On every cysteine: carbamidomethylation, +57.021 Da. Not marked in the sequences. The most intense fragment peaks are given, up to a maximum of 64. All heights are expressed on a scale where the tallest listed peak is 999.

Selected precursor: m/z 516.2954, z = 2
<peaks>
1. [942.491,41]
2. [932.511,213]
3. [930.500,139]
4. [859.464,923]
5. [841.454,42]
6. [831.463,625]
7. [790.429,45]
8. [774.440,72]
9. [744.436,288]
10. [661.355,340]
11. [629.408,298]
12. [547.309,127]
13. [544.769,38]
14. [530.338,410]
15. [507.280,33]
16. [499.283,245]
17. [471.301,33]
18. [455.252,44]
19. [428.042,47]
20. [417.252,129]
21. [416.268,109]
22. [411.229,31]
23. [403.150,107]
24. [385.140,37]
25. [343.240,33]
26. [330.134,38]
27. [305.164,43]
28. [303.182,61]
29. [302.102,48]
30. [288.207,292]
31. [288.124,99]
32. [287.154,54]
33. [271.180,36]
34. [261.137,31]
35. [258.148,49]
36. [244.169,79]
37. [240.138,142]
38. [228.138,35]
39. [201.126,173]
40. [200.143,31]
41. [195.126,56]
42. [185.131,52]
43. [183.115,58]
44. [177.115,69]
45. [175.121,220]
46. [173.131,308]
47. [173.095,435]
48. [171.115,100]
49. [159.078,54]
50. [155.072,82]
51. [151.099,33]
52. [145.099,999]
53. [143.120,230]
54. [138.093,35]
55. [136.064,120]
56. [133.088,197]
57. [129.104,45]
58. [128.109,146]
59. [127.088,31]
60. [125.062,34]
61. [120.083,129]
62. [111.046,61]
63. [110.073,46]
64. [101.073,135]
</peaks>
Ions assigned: 175.121 = y1, 303.182 = y2, 416.268 = y3, 547.309 = y4, 661.355 = y5, 774.440 = y6, 831.463 = y7, 932.511 = y8, 201.126 = b2, 258.148 = b3, 183.115 = b2-18, 240.138 = b3-18, 173.131 = a2, 101.073 = immonium Q
First choice: VTGLNMLQR
Estimated confidence: secure, 99%
Modifications: none
Chemical formula: C43H78N14O13S
Precursor mass error: +16.4 ppm
Matched intensity: 28%
Cleavages seen: 8 of 8
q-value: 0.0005
Order not fixed by the main ion series: none

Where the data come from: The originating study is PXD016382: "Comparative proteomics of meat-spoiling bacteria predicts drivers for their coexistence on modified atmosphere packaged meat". Experimental condition: material: bacterial cells; medium: meat simulation medium; time: exponential growth phase. The sample was digested using trypsin. The fragmentation method was HCD, and the measurements were made on Q Exactive HF-X.